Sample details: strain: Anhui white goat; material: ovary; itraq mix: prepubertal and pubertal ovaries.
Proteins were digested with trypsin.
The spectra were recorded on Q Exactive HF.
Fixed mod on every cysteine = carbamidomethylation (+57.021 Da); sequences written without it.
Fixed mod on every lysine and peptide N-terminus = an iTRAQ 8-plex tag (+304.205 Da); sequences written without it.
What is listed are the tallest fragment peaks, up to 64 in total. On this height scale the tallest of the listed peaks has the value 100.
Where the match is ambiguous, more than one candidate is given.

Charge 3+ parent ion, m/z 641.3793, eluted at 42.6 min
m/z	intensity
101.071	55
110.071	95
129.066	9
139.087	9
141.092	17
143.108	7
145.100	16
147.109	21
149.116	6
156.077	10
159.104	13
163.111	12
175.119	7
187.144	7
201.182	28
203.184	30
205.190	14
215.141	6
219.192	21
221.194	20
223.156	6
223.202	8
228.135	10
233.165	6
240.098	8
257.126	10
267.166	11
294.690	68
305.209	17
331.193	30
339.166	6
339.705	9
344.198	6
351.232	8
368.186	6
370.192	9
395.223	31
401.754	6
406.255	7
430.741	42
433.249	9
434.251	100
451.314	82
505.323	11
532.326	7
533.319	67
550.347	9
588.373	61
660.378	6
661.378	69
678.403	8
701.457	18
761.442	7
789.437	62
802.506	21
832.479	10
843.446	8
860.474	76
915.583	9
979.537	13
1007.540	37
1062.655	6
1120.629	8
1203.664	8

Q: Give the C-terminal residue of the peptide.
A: Lysine, symbol K.

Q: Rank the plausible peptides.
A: EVQQAFLTLHK
ID confidence: 0.99

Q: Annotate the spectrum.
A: 101.071: imm(Q), 110.071: imm(H), 228.135: internal-VQ, 294.690: y(2)++, 305.209: cleaved tag, 351.232: y(3)++, 401.754: y(4)++, 406.255: a(1), 434.251: b(1), 451.314: y(1), 505.323: a(2), 533.319: b(2), 588.373: y(2), 661.378: b(3), 701.457: y(3), 761.442: a(4), 789.437: b(4), 802.506: y(4), 832.479: a(5), 843.446: b(5)-NH3, 860.474: b(5), 915.583: y(5), 1007.540: b(6), 1062.655: y(6), 1120.629: b(7), 1203.664: b(8)-H2O